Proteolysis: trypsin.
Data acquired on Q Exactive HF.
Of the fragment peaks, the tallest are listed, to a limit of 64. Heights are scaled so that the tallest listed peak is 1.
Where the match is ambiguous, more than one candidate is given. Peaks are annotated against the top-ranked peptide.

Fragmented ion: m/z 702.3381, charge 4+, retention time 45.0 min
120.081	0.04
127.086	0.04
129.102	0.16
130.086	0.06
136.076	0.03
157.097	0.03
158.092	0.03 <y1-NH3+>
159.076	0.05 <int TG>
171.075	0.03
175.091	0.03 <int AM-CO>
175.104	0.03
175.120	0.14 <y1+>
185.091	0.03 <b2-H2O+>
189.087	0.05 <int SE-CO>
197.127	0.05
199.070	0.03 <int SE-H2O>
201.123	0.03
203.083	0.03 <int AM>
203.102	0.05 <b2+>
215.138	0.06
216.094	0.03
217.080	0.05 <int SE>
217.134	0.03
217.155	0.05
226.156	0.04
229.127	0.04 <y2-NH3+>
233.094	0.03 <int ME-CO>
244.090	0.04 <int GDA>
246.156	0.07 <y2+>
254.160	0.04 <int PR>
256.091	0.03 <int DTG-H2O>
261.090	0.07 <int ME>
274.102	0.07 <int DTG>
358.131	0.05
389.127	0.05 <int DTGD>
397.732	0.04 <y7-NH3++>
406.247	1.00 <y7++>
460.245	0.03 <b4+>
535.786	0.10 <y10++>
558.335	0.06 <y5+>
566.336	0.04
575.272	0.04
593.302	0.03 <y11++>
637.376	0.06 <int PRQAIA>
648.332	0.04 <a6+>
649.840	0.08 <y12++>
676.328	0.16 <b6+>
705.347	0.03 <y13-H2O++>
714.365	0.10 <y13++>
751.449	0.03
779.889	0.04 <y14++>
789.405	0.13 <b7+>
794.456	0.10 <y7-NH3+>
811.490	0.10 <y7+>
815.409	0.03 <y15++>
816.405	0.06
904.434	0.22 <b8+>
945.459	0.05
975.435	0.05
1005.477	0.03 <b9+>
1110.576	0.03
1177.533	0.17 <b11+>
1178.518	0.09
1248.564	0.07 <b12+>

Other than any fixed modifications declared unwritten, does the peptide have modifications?
No modification to report.

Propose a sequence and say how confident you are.
TTTRSEIDTGDAMEIDGSDPRQAIAR 99%

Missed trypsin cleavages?
Uncut after R4 and R21; total 2.